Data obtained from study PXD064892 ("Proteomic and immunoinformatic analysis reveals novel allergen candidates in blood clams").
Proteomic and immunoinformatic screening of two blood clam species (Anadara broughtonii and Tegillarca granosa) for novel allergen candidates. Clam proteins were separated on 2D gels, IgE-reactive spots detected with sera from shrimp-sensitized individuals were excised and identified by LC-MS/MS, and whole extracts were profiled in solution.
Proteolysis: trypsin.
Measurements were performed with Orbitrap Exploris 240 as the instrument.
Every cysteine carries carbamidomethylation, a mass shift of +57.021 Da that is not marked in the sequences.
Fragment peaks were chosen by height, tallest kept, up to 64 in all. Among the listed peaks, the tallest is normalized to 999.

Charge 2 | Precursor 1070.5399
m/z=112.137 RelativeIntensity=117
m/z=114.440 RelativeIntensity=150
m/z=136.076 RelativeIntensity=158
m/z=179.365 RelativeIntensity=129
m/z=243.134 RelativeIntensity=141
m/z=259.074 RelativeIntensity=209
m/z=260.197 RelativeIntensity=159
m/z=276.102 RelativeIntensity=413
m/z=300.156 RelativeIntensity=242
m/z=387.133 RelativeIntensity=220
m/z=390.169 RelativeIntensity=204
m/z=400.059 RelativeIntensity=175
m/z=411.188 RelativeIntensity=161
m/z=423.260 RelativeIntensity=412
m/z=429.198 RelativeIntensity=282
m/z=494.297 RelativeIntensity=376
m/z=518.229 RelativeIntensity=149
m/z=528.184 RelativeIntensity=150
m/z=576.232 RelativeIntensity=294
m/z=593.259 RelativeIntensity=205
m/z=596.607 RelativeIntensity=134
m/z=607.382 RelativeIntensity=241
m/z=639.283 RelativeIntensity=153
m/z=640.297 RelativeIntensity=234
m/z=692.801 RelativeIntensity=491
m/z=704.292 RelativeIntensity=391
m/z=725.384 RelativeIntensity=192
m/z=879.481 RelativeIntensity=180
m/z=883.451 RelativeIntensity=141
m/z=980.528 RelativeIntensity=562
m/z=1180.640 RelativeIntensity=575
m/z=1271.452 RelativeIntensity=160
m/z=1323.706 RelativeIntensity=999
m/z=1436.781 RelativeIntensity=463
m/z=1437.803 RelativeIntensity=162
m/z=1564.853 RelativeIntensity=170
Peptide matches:
1) ADLEM(+15.99)QIE(+14.02)SLTE(+14.02)ELAYLK - 45%
2) ADLEM(+15.99)QIE(+14.02)SLTEE(+14.02)LAYLK - 45%
The fragments leave the site open.
Assignments (best match): y11 = 1323.706 | y10 = 1180.640 | y8 = 980.528 | y12 = 1436.781 | int. M(+15.99)Q = 276.102 | y3 = 423.260 | b6 = 704.292 | y4 = 494.297 | b5 = 576.232 | b4 = 429.198 | b3 = 300.156 | y5 = 607.382 | b6-CH4SO = 640.297 | int. LEM(+15.99) = 390.169 | y7 = 879.481 | y13 = 1564.853 | b4-H2O = 411.188 | y2 = 260.197 | Imm-Y = 136.076 | int. LEM(+15.99)Q = 518.229 | int. LE = 243.134